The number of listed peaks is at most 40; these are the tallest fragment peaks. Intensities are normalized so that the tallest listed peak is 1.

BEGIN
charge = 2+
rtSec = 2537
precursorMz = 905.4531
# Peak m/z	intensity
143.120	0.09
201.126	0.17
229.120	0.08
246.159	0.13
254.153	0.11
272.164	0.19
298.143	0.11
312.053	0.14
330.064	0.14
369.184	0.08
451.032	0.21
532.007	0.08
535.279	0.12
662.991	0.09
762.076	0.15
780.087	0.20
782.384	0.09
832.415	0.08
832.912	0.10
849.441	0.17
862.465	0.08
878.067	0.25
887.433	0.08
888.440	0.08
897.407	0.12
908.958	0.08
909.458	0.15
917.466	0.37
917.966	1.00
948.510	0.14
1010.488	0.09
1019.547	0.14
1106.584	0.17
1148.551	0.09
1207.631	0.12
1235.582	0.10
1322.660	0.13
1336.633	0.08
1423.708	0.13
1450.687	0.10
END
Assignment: EVSATDTSAVNSLSSVDK
Match probability: 99%
Elemental formula: C73H124N20O33; Calculated mass: 1808.8640 Da; Precursor mass error: +15.3 ppm; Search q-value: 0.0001; Source protein: DUF6287 domain-containing protein (C122C_0206, A0A9Q3XSG1); Residues: 191-208
Peak annotations: a2+ 201.13, b2+ 229.12, b3-H2O+ 298.14, b4-H2O+ 369.18, y5+ 535.28, y16-H2O++ 782.38, y8-NH3+ 832.42, y8+ 849.44, y9+ 948.51, y10+ 1019.55, y11+ 1106.58, y12+ 1207.63, y13+ 1322.66, y14+ 1423.71

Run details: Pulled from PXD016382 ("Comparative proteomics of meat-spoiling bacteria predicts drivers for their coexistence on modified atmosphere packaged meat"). The sample: material: bacterial cells; medium: meat simulation medium; time: exponential growth phase. Proteins were proteolysed with trypsin. Precursors were fragmented using HCD; instrument: Q Exactive HF-X.